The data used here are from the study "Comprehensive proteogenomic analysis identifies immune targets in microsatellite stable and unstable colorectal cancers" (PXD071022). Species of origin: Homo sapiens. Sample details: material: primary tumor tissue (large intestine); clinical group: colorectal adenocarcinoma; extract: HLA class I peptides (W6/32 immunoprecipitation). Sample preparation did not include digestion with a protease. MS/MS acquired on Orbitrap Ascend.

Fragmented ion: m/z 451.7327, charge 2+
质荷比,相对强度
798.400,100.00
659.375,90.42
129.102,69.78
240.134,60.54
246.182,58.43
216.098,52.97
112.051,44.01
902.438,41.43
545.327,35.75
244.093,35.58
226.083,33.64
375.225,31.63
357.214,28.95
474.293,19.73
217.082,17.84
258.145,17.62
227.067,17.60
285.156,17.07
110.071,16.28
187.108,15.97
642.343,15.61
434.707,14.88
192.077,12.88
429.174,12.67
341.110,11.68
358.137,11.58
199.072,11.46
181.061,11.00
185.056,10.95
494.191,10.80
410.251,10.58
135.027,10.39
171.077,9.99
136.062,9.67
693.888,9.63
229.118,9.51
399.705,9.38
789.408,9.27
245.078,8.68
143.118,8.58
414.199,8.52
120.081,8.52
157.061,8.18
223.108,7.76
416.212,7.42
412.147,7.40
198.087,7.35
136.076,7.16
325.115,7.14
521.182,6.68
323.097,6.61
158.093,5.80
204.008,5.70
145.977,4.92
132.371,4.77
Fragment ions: a2 216.10, b2-18 226.08, b2-17 227.07, internal VE 229.12, internal EK-18 240.13, b2 244.09, y2 246.18, internal EK 258.15, internal NAV 285.16, b3-17 341.11, y3-18 357.21, b3 358.14, y3 375.23, b4-17 412.15, internal ENAV 414.20, b4 429.17, y4 474.29, y5 545.33, y6-17 642.34, y6 659.38
Interpretation: NENAVEKV (prob. 0.99)
Mods: none
Elemental formula: C37H63N11O15
Intensity explained: 51%
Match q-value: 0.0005
Protein's organism: Homo sapiens
Observed mass: 901.451 Da
Order not shown by the fragments: N1-E2, K7-V8